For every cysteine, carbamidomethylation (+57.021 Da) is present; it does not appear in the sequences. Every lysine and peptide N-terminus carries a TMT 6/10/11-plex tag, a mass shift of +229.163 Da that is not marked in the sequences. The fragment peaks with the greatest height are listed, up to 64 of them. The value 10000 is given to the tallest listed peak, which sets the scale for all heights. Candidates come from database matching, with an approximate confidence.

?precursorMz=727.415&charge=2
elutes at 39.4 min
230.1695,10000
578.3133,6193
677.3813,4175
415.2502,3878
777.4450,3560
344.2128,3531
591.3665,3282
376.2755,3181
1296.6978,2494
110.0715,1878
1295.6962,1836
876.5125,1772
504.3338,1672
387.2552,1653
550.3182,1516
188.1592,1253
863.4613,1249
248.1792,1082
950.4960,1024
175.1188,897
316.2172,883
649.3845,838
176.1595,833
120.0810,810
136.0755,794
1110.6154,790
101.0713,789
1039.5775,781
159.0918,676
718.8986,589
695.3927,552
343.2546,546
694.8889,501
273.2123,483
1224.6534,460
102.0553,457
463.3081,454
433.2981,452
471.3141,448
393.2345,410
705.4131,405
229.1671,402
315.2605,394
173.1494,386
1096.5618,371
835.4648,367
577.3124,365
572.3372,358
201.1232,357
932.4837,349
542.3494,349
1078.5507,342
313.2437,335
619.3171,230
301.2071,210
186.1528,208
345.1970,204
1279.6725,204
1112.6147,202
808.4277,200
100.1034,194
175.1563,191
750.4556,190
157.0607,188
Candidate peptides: {"NAYVWSQK": "99%"}
Mods: only the fixed ones | Formula: C62[13C]8H106N14[15N]2O17 | Calculated monoisotopic mass: 1452.8131 Da | Explained intensity: 71% | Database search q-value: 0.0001 | From protein: Actin-related protein 2/3 complex subunit 1A (ARPC1A, Q92747) | Protein positions: 75-82 | Order not shown by the fragments: none
Peak labels: 376.2755 is y1 | 504.3338 is y2 | 591.3665 is y3 | 777.4450 is y4 | 876.5125 is y5 | 1039.5775 is y6 | 1110.6154 is y7 | 344.2128 is b1 | 415.2502 is b2 | 578.3133 is b3 | 677.3813 is b4 | 863.4613 is b5 | 950.4960 is b6 | 1078.5507 is b7 | 932.4837 is b6-H2O | 316.2172 is a1 | 387.2552 is a2 | 550.3182 is a3 | 649.3845 is a4 | 835.4648 is a5 | 718.8986 is p-NH3 2+ | 101.0713 is immonium Q | 136.0755 is immonium Y | 159.0918 is immonium W | 230.1695 is whole tag
Another precursor seems to contribute: LQAYTSVSK (2+), giving 463.3081 is y2 | 471.3141 is b2 | 542.3494 is b3 | 705.4131 is b4 | 750.4556 is y5 | 1112.6147 is y8

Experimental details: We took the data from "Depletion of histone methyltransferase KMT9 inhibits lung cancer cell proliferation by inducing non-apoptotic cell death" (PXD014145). Organism: Homo sapiens. Sample details: strain: A549; material: cells; time: 3 days after transfection; medium: DMEM with 10% fetal calf serum; mixed conditions: siControl and siKMT9alpha knock-down, 4 replicates each. Proteins were proteolysed with trypsin. Precursors were fragmented using HCD; instrument: Q Exactive.